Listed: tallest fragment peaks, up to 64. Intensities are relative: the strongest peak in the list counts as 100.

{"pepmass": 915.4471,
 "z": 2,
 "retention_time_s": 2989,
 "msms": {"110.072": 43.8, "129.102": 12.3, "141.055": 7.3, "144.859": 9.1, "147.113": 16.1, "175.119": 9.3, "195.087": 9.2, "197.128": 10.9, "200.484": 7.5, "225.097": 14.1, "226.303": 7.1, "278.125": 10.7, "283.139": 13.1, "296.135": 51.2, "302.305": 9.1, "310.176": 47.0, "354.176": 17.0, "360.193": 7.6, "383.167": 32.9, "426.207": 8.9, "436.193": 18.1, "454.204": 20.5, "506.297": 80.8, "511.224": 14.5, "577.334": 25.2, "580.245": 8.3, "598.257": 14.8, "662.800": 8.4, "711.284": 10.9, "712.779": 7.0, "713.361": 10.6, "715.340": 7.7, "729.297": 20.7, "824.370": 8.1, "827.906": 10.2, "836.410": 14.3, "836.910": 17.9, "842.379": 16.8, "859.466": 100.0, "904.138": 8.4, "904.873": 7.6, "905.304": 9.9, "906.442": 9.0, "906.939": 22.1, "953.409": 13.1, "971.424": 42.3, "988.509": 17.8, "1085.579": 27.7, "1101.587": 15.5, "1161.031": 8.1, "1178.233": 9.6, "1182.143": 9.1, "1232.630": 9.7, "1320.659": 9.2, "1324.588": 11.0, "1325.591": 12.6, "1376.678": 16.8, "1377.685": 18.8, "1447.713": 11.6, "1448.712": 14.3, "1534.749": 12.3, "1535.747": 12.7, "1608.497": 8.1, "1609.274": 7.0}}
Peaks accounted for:
y1	147.113
y2	310.176
y4	506.297
y5	577.334
y8	859.466
y9	988.509
y10	1101.587
y11	1232.630
y13	1376.678
y14	1447.713
y15	1534.749
y16²⁺	836.410
b3	296.135
b4	383.167
b5	454.204
b6	511.224
b7	598.257
b8	729.297
b9	842.379
b10	971.424
b14	1324.588
b14²⁺	662.800
y1-H2O	129.102
b3-H2O	278.125
b5-H2O	436.193
b7-H2O	580.245
b8-H2O	711.284
b9-H2O	824.370
b10-H2O	953.409
a5	426.207
parent-H2O²⁺	906.442
parent-NH3²⁺	906.939
internal GH	195.087
internal PV	197.128
internal HS	225.097
internal PGQ	283.139
internal PGQA	354.176
internal PVY	360.193
H immonium	110.072
y16²⁺ iso1	836.910
b14 iso1	1325.591
y13 iso1	1377.685
y14 iso1	1448.712
y15 iso1	1535.747
What it could be:
1. TGHSAGSMLEPGQAPVYK | firm
Precursor error: +1.0 ppm | Intensity explained: 83% | Bonds covered: 13 of 17 | Stretches of unproven order: T1-G2, P11-Q13, P15-V16

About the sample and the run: Source species: Phaffia rhodozyma. Proteins were extracted from 12 h cultures in urea buffer, alkylated with iodoacetamide, digested with trypsin and desalted on C18. K-ε-GG peptides were enriched by antibody. Analysis used nanoLC C18 on a Q Exactive HF-X in positive mode, DDA top20 with HCD. The sample: strain: CBS 6938; genotype: wild type; material: cells; time: 12 h culture; extract: K-ε-GG ubiquitin remnant peptide enrichment. Enzyme: trypsin. Acquisition details: instrument Q Exactive HF-X, fragmentation HCD.